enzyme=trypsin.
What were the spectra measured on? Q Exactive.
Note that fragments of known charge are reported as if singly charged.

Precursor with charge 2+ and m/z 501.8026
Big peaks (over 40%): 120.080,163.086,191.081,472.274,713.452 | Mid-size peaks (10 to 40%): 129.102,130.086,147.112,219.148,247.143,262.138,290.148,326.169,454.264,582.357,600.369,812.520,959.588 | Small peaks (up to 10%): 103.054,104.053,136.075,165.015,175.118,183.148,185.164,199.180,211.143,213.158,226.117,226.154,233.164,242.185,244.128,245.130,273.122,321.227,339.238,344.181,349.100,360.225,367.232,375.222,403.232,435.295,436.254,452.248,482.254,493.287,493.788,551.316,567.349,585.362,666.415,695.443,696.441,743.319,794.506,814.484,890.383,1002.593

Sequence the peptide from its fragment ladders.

Given a precursor m/z of 501.8026 and a charge of 2+, the neutral mass equals 1001.591 Da.

Series: y; read from: C-terminus; start: water plus a proton (19.018):
y1 147.112: +128.094 = K
y2 262.138: +115.026 = D
y3 375.222: +113.084 = L/I
y4 472.274: +97.052 = P
y5 600.369: +128.095 = K
y6 713.452: +113.083 = L/I
y7 812.520: +99.068 = V
Final y -> MH+: 190.08 = F with the terminal +43.01

Here is the b series, read from the N-terminus and starting from a proton (1.007):
b1 191.081: +190.074 = F with the terminal +43.01
b2 290.148: +99.067 = V
b3 403.232: +113.084 = L/I

This spectrum was matched to [+43.0058]-FVIKPIDK, which has a computed mass of 1001.591 Da. The mass differences alone cannot distinguish L from I.

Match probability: 90%
Annotated peaks: {"147.112": "y1 +K", "262.138": "y2 +D", "375.222": "y3 +I", "472.274": "y4 +P", "600.369": "y5 +K", "713.452": "y6 +I", "812.520": "y7 +V", "191.081": "b1 +[+43.0058]-F", "290.148": "b2 +V", "403.232": "b3 +I", "129.102": "y1-H2O", "130.086": "y1-NH3", "244.128": "y2-H2O", "454.264": "y4-H2O", "582.357": "y5-H2O", "695.443": "y6-H2O", "794.506": "y7-H2O", "163.086": "a1", "493.287": "p-NH3(2+)", "1002.593": "p", "183.148": "int(PI-CO)", "185.164": "int(VI-CO)", "211.143": "int(PI)", "213.158": "int(VI)", "226.154": "int(KP)", "242.185": "int(IK)", "326.169": "int(PID)", "339.238": "int(IKP)", "120.080": "F immonium", "493.788": "p-NH3(2+) M+1"}